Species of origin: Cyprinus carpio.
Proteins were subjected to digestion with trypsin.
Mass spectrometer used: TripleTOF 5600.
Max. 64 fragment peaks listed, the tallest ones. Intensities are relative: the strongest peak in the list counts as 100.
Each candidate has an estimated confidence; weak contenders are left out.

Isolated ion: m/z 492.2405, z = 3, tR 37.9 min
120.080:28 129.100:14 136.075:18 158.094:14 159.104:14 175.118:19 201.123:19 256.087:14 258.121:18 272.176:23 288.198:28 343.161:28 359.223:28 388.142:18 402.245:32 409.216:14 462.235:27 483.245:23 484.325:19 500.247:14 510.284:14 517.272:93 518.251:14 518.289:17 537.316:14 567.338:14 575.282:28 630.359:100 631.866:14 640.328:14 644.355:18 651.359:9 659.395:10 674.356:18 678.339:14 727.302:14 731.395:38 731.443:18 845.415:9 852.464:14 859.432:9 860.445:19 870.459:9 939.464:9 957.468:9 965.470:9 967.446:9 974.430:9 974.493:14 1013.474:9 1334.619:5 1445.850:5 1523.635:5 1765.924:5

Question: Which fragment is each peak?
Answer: 175.118 [y(1)]; 288.198 [y(2)]; 402.245 [y(3)]; 517.272 [y(4)]; 630.359 [y(5)]; 731.395 [y(6)]; 860.445 [y(7)]; 974.493 [y(8)]; 388.142 [b(4)]; 158.094 [y(1)-NH3]; 500.247 [y(4)-NH3]; 957.468 [y(8)-NH3]; 727.302 [b(7)-NH3]; 343.161 [int(DLN)]

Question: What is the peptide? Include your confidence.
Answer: NSADLNETIDNIR
Estimated probability: 99%

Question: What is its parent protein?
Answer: Zgc:92380 (A0A8C1V8Q6), residues 219 to 231 (shared; other genes: 5).

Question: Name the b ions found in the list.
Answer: b4.

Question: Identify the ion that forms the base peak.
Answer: The ion y(5) accounts for m/z 630.359: the last 5 residues (IDNIR), charge 1+.

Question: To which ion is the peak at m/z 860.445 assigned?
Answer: m/z 860.445 = y(7); the last 7 residues (ETIDNIR), charge 1+.